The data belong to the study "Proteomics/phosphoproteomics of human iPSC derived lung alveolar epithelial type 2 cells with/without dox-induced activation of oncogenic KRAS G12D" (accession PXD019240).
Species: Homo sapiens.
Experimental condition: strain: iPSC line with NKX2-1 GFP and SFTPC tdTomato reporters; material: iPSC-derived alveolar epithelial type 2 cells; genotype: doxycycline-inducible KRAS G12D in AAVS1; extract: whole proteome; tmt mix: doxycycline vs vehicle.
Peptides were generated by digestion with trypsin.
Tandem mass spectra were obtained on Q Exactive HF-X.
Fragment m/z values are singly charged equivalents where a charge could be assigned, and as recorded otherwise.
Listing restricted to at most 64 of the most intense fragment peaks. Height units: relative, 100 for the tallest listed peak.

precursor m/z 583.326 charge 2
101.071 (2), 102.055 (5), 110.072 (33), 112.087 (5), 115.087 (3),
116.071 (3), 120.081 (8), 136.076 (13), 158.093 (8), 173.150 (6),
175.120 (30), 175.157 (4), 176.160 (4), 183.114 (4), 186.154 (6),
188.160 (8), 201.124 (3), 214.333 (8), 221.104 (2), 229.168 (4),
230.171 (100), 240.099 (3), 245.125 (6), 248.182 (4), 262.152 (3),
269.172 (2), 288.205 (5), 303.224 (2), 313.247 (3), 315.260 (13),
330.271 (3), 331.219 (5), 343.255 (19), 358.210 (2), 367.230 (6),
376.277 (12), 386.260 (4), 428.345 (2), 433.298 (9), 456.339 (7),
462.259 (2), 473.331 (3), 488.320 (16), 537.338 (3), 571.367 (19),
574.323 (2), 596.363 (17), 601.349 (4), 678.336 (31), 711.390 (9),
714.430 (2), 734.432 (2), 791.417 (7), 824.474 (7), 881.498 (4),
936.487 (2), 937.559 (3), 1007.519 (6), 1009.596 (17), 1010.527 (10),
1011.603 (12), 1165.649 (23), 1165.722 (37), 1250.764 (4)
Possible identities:
1. [+229.1629]-TMTDILSR	0.99
Molecular formula: C46[13C]4H89N12[15N]O16S
Calculated monoisotopic mass: 1164.6375 Da
Intensity explained: 39%
Protein: Kynurenine/alpha-aminoadipate aminotransferase, mitochondrial (AADAT, Q8N5Z0)
Protein positions: 21-28
Organism: Homo sapiens
Order taken from the database: T3-D4
Ions assigned: {"y1 +R": 175.12, "y2 +S": 262.15, "y4 +IL": 488.32, "b1 +[+229.1629]-T": 331.22, "b2 +M": 462.26, "b4 +TD": 678.34, "b5 +I": 791.42, "y1-NH3": 158.09, "y2-NH3": 245.13, "y3-NH3": 358.21, "a1": 303.22, "parent-H2O^2": 574.32, "parent": 1165.65, "imm. R-NH3": 112.09, "tag ion": 230.17}